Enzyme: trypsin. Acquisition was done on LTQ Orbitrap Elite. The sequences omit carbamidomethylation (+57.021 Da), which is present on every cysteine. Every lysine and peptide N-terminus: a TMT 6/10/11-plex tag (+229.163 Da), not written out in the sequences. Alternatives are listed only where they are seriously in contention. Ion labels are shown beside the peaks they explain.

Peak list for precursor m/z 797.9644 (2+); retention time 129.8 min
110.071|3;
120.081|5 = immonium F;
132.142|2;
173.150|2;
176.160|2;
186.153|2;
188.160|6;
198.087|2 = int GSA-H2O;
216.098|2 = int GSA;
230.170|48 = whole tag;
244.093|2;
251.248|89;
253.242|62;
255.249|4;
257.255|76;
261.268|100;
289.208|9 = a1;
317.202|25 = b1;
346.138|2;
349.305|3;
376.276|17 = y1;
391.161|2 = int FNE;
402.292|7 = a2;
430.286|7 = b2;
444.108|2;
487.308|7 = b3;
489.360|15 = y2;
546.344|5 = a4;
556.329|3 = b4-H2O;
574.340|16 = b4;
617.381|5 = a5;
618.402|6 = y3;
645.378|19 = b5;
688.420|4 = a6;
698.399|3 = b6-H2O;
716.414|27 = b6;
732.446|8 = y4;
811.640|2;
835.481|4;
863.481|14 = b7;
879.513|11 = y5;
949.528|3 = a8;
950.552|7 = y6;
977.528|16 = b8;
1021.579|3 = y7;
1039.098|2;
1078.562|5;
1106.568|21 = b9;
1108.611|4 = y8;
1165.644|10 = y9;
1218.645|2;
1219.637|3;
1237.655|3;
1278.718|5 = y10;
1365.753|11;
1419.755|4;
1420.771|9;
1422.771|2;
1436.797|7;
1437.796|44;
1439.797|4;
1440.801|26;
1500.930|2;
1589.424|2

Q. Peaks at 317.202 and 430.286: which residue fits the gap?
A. The spacing of 113.084 matches leucine or isoleucine (L/I), whose residue mass is 113.084.

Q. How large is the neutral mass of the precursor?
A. 1593.914 Da, the result of (m/z minus 1.00728) times 2.

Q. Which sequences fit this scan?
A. SIGSAAFNELK
Posterior probability: 0.99

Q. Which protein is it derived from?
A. VWFA domain-containing protein (MGAL_10B003084, A0A8B6ELM7), residues 441 to 451 (other genes whose proteins hold it: 1).

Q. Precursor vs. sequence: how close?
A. Theory gives m/z 797.9639; the error is then +0.7 ppm.